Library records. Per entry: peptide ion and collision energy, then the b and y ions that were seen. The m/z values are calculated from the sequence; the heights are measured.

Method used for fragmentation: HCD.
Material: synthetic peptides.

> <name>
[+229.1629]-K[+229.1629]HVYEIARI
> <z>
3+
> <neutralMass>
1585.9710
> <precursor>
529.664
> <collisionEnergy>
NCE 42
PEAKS
132.102: 16 y1 / 288.203: 9 y2 / 294.218: 47 b1++ / 359.240: 25 y3 / 362.747: 83 b2++ / 412.281: 50 b3++ / 472.324: 21 y4 / 493.813: 42 b4++
558.334: 100 b5++ / 587.428: 21 b1 / 601.367: 22 y5 / 614.876: 17 b6++ / 650.395: 16 b7++ / 764.430: 34 y6 / 863.499: 17 y7 / 1000.557: 19 y8

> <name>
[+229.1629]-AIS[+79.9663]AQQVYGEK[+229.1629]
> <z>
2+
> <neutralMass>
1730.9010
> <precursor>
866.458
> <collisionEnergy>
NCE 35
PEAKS
301.207: 100 b1 / 376.276: 71 y1 / 414.291: 49 b2 / 505.318: 20 y2 / 562.340: 73 y3 / 725.403: 81 y4 / 780.385: 5 b5 / 824.472: 36 y5
908.444: 3 b6 / 952.530: 21 y6 / 1007.512: 2 b7 / 1080.589: 12 y7 / 1151.626: 16 y8

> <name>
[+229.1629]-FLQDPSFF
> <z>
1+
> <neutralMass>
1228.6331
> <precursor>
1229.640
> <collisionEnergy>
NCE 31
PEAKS
313.155: 1 y2 / 377.239: 21 b1 / 490.323: 17 b2 / 497.239: 4 y4 / 618.381: 17 b3 / 733.408: 100 b4 / 830.461: 2 b5 / 917.493: 7 b6
1064.561: 6 b7

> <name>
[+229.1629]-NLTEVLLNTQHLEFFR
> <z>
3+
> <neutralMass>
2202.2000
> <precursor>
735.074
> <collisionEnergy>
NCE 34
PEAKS
175.119: 22 y1 / 322.187: 11 y2 / 344.213: 7 b1 / 424.724: 43 y6++ / 457.297: 9 b2 / 469.256: 24 y3 / 488.754: 4 y7++ / 539.277: 18 y8++
558.345: 9 b3 / 596.299: 22 y9++ / 598.298: 33 y4 / 652.841: 17 y10++ / 687.387: 76 b4 / 709.383: 8 y11++ / 711.382: 45 y5 / 746.920: 18 b11++
758.917: 2 y12++ / 786.456: 100 b5 / 803.462: 8 b12++ / 848.441: 50 y6 / 867.983: 12 b13++ / 873.962: 1 y14++ / 899.540: 67 b6 / 941.517: 4 b14++
976.500: 17 y7 / 1012.624: 20 b7 / 1015.051: 2 b15++ / 1077.548: 15 y8 / 1126.667: 6 b8 / 1191.591: 26 y9 / 1227.715: 3 b9 / 1304.675: 10 y10
1355.773: 4 b10 / 1417.759: 2 y11

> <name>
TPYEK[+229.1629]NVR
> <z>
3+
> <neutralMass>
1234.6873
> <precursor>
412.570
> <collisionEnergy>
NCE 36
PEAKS
175.119: 20 y1 / 199.108: 3 b2 / 274.187: 2 y2 / 373.248: 15 y4++ / 388.230: 4 y3 / 437.769: 41 y5++ / 519.301: 100 y6++ / 567.827: 22 y7++

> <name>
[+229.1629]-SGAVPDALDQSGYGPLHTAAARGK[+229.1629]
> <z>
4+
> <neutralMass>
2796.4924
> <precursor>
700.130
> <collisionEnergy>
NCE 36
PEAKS
317.202: 2 b1 / 347.544: 3 y8+++ / 374.224: 2 b2 / 376.276: 18 y1 / 417.589: 2 y10+++ / 433.297: 10 y2 / 436.596: 5 y11+++ / 445.261: 26 b3
452.282: 9 y7++ / 509.958: 6 y13+++ / 520.812: 16 y8++ / 538.969: 3 y14+++ / 544.329: 100 b4 / 577.354: 3 y9++ / 625.880: 27 y10++ / 654.391: 59 y11++
681.371: 4 y18+++ / 735.923: 22 y12++ / 756.409: 47 b6 / 764.433: 52 y13++ / 802.510: 5 y6 / 807.949: 57 y14++ / 827.446: 53 b7 / 871.979: 20 y15++
903.557: 9 y7 / 929.492: 28 y16++ / 940.530: 17 b8 / 1040.616: 6 y8 / 1055.557: 21 b9

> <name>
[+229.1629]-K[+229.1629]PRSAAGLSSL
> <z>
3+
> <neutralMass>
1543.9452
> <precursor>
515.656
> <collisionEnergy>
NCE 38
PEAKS
132.102: 71 y1 / 219.134: 87 y2 / 294.218: 6 b1++ / 306.166: 7 y3 / 420.795: 4 b3++ / 464.311: 2 b4++ / 499.829: 3 b5++ / 535.348: 6 b6++
563.858: 100 b7++ / 587.428: 8 b1 / 620.401: 81 b8++ / 663.917: 77 b9++ / 707.433: 23 b10++ / 958.532: 2 y10 / 1126.710: 3 b7

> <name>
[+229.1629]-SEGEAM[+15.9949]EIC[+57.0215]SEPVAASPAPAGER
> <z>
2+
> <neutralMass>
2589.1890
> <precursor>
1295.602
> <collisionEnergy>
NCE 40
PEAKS
175.119: 35 y1 / 317.202: 25 b1 / 361.183: 5 y3 / 446.245: 35 b2 / 503.266: 18 b3 / 529.273: 27 y5 / 632.309: 66 b4 / 697.363: 46 y7
703.346: 51 b5 / 784.395: 27 y8 / 850.381: 5 b6 / 855.432: 18 y9 / 926.469: 24 y10 / 979.424: 15 b7 / 1025.537: 7 y11 / 1092.508: 7 b8
1122.590: 100 y12 / 1251.633: 22 y13 / 1338.665: 27 y14 / 1468.613: 9 b11 / 1498.695: 35 y15 / 1611.780: 19 y16 / 1740.822: 7 y17

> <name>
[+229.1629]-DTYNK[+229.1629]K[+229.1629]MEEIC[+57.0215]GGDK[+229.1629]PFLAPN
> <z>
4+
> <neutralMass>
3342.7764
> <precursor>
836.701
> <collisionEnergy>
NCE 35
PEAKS
133.061: 8 y1 / 230.114: 100 y2 / 301.151: 11 y3 / 345.197: 15 b1 / 446.245: 3 b2 / 479.960: 1 b6+++ / 523.641: 1 b7+++ / 566.655: 8 b8+++
609.669: 22 b9+++ / 647.364: 8 b10+++ / 700.707: 5 b11+++ / 719.437: 3 b6++ / 719.714: 2 b12+++ / 738.722: 2 b13+++ / 755.399: 4 y16+++ / 777.064: 17 b14+++
784.957: 4 b7++ / 849.479: 6 b8++ / 896.150: 14 b15+++ / 914.000: 14 b9++ / 928.501: 5 b16+++ / 970.542: 5 b10++ / 977.524: 18 b17+++ / 1000.536: 2 y20+++
1015.218: 18 b18+++ / 1038.897: 16 b19+++ / 1050.557: 3 b11++ / 1079.068: 3 b12++ / 1165.092: 18 b14++